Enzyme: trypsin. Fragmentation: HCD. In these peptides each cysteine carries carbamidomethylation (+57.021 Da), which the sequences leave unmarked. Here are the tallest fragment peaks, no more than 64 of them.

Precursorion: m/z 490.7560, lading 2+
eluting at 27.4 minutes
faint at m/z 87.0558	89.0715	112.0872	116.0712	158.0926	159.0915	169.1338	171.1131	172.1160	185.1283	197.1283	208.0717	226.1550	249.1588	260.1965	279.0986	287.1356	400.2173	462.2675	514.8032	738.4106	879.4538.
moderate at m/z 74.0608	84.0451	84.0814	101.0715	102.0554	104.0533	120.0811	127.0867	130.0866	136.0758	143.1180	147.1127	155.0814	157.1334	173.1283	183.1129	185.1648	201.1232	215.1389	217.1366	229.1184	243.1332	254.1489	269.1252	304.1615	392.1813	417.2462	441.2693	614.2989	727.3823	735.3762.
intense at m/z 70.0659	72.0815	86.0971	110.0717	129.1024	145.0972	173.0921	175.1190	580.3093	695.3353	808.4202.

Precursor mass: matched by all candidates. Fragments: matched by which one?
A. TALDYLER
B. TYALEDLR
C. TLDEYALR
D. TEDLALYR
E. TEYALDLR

The answer is A, TALDYLER. Matching the b and y ions to the spectrum gives 8 for A, 2 for B, 3 for C, 2 for D and 2 for E.

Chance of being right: 99%
Peak annotations:
a_1 74.06
imm E-H2O 84.05
imm L/I 86.10
imm E 102.06
imm R-NH3 112.09
imm Y 136.08
a_2 145.10
b_2-H2O 155.08
int AL-CO 157.13
y_1-NH3 158.09
b_2 173.09
y_1 175.12
int AL 185.13
int LD-CO 201.12
int LE-CO 215.14
int LD 229.12
int LE 243.13
int DY 279.10
y_2-NH3 287.14
y_2 304.16
int LDY 392.18
y_3-NH3 400.22
y_3 417.25
y_4 580.31
y_5 695.34
y_6 808.42
y_7 879.45